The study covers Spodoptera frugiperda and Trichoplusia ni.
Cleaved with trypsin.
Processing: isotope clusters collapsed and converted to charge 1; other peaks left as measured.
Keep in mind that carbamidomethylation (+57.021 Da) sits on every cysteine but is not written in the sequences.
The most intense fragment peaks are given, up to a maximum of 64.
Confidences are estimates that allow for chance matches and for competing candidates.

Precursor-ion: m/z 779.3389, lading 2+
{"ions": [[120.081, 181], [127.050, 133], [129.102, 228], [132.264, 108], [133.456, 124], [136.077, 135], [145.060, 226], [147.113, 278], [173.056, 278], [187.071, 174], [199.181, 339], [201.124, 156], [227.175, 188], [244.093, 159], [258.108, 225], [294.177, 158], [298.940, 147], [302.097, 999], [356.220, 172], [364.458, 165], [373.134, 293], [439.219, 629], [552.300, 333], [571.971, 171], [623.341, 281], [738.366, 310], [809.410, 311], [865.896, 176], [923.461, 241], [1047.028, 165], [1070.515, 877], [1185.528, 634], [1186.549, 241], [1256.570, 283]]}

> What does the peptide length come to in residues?
Residue count: 14.

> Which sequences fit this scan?
N[+0.9840]GEADFNADALYEK [confident, 98%]

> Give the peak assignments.
m/z 120.081: imm(F)
m/z 129.102: y1-H2O
m/z 136.077: imm(Y)
m/z 145.060: a2
m/z 147.113: y1
m/z 173.056: b2
m/z 187.071: internal-GE
m/z 258.108: internal-GEA
m/z 302.097: b3
m/z 373.134: b4
m/z 439.219: y3
m/z 552.300: y4
m/z 623.341: y5
m/z 738.366: y6
m/z 809.410: y7
m/z 923.461: y8
m/z 1070.515: y9
m/z 1185.528: y10
m/z 1256.570: y11

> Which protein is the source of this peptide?
SFRICE_017714 (SFRICE_017714, A0A2H1VUV0, Spodoptera frugiperda), residues 396 to 409 (other genes whose proteins hold it: 2).

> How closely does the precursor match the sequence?
Theoretical m/z 779.3388; mass error +0.1 ppm.

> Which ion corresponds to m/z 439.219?
You are looking at y3 at m/z 439.219, which corresponds to the last 3 residues (YEK), charge 1+.